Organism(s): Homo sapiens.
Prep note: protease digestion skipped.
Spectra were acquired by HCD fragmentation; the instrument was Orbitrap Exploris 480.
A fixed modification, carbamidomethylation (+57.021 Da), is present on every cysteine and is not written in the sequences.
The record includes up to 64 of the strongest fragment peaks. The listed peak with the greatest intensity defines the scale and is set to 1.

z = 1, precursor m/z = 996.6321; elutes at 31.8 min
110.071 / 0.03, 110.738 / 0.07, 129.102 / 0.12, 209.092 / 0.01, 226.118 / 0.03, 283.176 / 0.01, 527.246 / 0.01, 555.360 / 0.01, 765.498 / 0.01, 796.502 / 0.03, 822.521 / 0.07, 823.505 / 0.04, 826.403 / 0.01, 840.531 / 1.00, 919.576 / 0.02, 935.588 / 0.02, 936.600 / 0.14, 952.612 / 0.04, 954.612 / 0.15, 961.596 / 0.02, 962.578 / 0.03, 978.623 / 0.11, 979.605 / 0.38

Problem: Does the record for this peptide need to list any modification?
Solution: No, there is none to report.

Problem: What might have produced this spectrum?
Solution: RTIAPIIGR
Match confidence: 98%
Other possibilities: none

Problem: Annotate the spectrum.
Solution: 555.360 is y(5) | 765.498 is b(7) | 822.521 is b(8) | 823.505 is y(8)-NH3 | 840.531 is y(8) | 978.623 is precursor-H2O | 979.605 is precursor-NH3

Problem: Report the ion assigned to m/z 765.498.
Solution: m/z 765.498 is assigned as b(7), that is, the first 7 residues (RTIAPII), charge 1+.